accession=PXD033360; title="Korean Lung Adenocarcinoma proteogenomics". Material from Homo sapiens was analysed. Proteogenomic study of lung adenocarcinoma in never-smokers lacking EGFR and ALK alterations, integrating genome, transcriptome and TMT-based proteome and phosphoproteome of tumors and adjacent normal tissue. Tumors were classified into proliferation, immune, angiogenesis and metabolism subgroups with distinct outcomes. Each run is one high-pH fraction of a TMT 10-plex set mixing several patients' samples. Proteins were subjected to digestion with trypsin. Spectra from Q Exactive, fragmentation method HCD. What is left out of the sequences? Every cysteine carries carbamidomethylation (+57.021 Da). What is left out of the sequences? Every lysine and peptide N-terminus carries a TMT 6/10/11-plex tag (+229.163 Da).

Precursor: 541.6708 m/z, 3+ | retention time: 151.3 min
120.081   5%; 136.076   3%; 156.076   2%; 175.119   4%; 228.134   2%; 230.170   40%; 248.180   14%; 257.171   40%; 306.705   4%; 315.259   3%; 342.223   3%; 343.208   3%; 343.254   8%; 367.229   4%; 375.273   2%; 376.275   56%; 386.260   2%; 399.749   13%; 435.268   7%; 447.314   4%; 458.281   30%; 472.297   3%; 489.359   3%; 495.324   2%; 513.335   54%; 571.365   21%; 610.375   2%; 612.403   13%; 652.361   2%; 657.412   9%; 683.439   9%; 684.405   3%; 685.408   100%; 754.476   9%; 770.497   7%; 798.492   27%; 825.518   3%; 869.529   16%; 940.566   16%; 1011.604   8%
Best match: LDLNLAAAVHK
ID confidence: 99%
Elemental formula: C68[13C]8H129N17[15N]2O19; Calculated monoisotopic mass: 1621.9921 Da; Precursor mass error: -1.0 ppm; Bonds covered: 10 of 10; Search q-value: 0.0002; Protein's organism: Homo sapiens; Neutral mass: 1621.991 Da; Order not shown by the fragments: none
Assignments: y1+ (376.275), y2+ (513.335), y2++ (257.171), y3+ (612.403), y3++ (306.705), y4+ (683.439), y4++ (342.223), y5+ (754.476), y6+ (825.518), b1+ (343.254), b2+ (458.281), b3+ (571.365), b4+ (685.408), b5+ (798.492), b6+ (869.529), b7+ (940.566), b8+ (1011.604), y2-H2O+ (495.324), a1+ (315.259), a4+ (657.412), a5+ (770.497), int LN (228.134), intact tag (230.170)